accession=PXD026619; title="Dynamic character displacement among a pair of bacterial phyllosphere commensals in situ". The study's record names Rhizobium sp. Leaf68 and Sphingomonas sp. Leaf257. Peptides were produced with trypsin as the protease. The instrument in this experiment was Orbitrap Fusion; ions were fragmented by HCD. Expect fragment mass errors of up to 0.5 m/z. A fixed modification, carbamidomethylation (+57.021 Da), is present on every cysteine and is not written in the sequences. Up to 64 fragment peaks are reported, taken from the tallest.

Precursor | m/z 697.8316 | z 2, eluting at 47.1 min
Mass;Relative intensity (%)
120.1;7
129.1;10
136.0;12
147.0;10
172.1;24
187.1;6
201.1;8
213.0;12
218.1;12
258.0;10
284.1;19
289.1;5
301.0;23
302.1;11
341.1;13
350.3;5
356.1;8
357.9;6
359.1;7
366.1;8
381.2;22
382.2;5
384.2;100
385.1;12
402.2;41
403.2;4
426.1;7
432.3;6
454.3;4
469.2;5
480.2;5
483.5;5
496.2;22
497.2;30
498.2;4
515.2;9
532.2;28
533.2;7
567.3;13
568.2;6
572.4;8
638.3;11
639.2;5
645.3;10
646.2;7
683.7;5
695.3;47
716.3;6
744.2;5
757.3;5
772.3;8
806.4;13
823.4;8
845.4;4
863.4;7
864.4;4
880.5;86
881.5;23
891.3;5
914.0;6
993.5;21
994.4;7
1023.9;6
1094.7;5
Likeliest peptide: [+43.0058]-GAETLGQGAADYAK - 0.85
Precursor error: +0.9 ppm
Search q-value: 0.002
Identified fragments: 384.2 b4-H2O, 880.5 y9, 695.3 y7, 402.2 b4, 497.2 b5-H2O or y10²⁺, 172.1 b2, 301.0 b3, 881.5 y9 13C, 381.2 y3, 496.2 y4, 993.5 y10, 284.1 b3-NH3, 806.4 y8-NH3, 567.3 y5, 218.1 y2, 136.0 Imm-Y, 385.1 b4-H2O 13C, 638.3 y6, 147.0 y1, 129.1 y1-H2O, 515.2 b5, 572.4 b6, 201.1 y2-NH3, 823.4 y8, 863.4 y9-NH3, 994.4 y10 13C, 757.3 b8, 382.2 y3 13C, 639.2 y6 13C, 1094.7 y11, 864.4 y9-NH3 13C, 403.2 b4 13C